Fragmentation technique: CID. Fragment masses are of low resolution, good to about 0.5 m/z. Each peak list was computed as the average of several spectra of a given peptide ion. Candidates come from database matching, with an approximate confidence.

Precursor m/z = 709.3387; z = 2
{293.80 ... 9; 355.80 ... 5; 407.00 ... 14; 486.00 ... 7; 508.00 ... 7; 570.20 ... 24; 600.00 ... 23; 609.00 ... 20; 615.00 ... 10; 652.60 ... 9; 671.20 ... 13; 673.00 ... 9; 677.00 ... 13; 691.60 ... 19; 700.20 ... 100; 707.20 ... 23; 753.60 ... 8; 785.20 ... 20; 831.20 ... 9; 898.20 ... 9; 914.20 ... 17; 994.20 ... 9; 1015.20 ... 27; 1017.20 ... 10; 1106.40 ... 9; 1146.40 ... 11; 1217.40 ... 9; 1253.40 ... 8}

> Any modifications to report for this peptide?
Yes. To be listed: oxidation on M11.

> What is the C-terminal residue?
K (lysine).

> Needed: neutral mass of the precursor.
1416.663 Da, i.e. (m/z − 1.00728) × 2.

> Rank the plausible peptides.
LSAMTENTYLM(ox)K
Est. probability: 0.99

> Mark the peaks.
293.80 = y2 | 407.00 = y3 | 570.20 = y4 | 671.20 = y5 | 785.20 = y6 | 914.20 = y7 | 1015.20 = y8 | 508.00 = y8++ | 1146.40 = y9 | 1217.40 = y10 | 609.00 = y10++ | 652.60 = y11++ | 486.00 = b5-H2O | 615.00 = b6-H2O | 831.20 = b8-NH3 | 994.20 = b9-NH3 | 1106.40 = b10-H2O | 1253.40 = b11-H2O | 700.20 = parent-H2O++

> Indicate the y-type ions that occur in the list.
y2, y3, y4, y5, y6, y7, y8, y9, y10 and y11.

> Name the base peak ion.
m/z 700.20 corresponds to parent-H2O++, i.e. the whole peptide after loss of water.